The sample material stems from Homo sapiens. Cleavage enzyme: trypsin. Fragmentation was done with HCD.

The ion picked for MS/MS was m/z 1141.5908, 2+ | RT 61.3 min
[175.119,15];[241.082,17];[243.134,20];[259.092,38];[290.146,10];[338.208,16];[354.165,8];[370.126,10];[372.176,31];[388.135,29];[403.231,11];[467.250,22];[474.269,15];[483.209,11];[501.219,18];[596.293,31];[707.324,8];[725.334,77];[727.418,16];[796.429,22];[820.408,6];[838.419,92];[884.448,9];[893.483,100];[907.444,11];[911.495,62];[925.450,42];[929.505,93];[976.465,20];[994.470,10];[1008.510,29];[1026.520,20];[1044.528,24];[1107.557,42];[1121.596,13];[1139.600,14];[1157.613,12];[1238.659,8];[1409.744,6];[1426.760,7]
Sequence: [Gln->pyro-Glu]-QLLEEELSSLLDPSTGLALDR - 99%
PTMs: cyclisation to pyroglutamate on the N-terminus; Calculated monoisotopic mass: 2281.1689 Da; Explained intensity: 78%; Organism: Homo sapiens; Precursor neutral mass: 2281.167 Da; Order not shown by the fragments: Q1-L3, S9-L10, P13-L17
Marked peaks: y1 175.119 | EE-H2O internal 241.082 | LE internal 243.134 | EE internal 259.092 | y2 290.146 | b3 338.208 | LEE-H2O internal 354.165 | EEE-H2O internal 370.126 | LEE internal 372.176 | EEE internal 388.135 | y3 403.231 | b4 467.250 | y4 474.269 | LEEE internal 501.219 | b5 596.293 | b6-H2O 707.324 | b6 725.334 | b7-H2O 820.408 | b7 838.419 | b8-H2O 907.444 | y9-H2O 911.495 | b8 925.450 | y9 929.505 | b9-H2O 994.470 | y10-H2O 1026.520 | y10 1044.528 | b10-H2O 1107.557 | y11-H2O 1139.600 | y11 1157.613 | b11 1238.659 | y14-H2O 1426.760